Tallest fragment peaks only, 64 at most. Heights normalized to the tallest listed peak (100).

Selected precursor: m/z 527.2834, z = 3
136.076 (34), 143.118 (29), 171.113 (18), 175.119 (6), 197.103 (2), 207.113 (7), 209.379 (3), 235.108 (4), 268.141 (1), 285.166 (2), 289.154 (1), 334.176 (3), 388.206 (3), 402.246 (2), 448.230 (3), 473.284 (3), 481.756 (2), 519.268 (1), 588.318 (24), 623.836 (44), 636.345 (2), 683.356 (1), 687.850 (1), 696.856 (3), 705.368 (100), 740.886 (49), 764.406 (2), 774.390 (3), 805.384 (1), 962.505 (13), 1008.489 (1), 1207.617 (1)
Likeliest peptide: VAYAGRPTGAYAQVR (0.99)
Mods: none
Theoretical neutral mass: 1578.8267 Da
Matched intensity: 95%
Bonds covered: 10 of 14
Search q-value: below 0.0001
Protein match: Quinone oxidoreductase (H16_A0933, Q0KD42)
Position in protein: 84-98
Neutral mass: 1578.828 Da
Ion assignments: Imm-Y (136.076), a2 (143.118), b2 (171.113), y1 (175.119), internal AY-CO (207.113), internal AY (235.108), internal AGR (285.166), b3 (334.176), y3 (402.246), internal YAGR (448.230), y4 (473.284), y9 2+ (481.756), y11 2+ (588.318), y12 2+ (623.836), y5 (636.345), y13-NH3 2+ (696.856), y13 2+ (705.368), y14 2+ (740.886), y7 (764.406), y9 (962.505)

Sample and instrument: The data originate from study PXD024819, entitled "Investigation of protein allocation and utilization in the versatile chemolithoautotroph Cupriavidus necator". The sample derives from Cupriavidus necator H16. Conditions of this sample: strain: H16 (DSM 428); genome: GCA_000009285.2; material: whole cells; setting: chemostat steady state; medium: minimal medium, ammonium limitation (fructose carbon source); dilution rate: 0.20 per hour. Proteins were digested with trypsin. These are HCD spectra acquired on Q Exactive HF.